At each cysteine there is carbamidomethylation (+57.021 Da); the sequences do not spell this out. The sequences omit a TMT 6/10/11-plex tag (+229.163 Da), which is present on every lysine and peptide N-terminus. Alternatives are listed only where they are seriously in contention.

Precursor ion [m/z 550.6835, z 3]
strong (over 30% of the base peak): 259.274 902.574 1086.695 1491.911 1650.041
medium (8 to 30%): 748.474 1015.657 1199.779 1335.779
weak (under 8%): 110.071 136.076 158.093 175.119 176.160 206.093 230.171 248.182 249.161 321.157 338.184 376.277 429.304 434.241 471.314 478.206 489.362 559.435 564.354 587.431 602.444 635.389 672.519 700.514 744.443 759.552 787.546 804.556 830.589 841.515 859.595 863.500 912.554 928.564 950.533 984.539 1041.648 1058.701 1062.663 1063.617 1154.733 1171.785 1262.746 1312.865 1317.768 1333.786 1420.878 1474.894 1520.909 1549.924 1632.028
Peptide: KLSDIAILYR - very high
Modifications: only the fixed ones; Precursor mass error: +0.3 ppm; Intensity explained: 66%; Backbone bonds with an ion: 9 of 9; Protein: ATP-dependent DNA helicase PcrA (pcrA, O34580); Protein's organism: Bacillus subtilis; Order not fixed by the main ion series: none
Peak labels:
136.08 imm Y
158.09 y1-NH3
175.12 y1
230.17 intact tag
321.16 y2-NH3
338.18 y2
434.24 y3-NH3
559.44 a1
564.35 y4
587.43 b1
635.39 y5
672.52 a2
700.51 b2
748.47 y6
759.55 a3
787.55 b3
863.50 y7
902.57 b4
950.53 y8
1015.66 b5
1058.70 a6
1063.62 y9
1086.70 b6
1171.79 a7
1199.78 b7
1312.87 b8
1650.04 precursor

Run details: The origin of the sample is Bacillus subtilis PY79. Recorded for this sample: strain: PY79; material: mature spores; extract: high pH reversed-phase peptide fraction; fraction: 7. The digesting enzyme was trypsin. Tandem mass spectra were obtained on Orbitrap Fusion.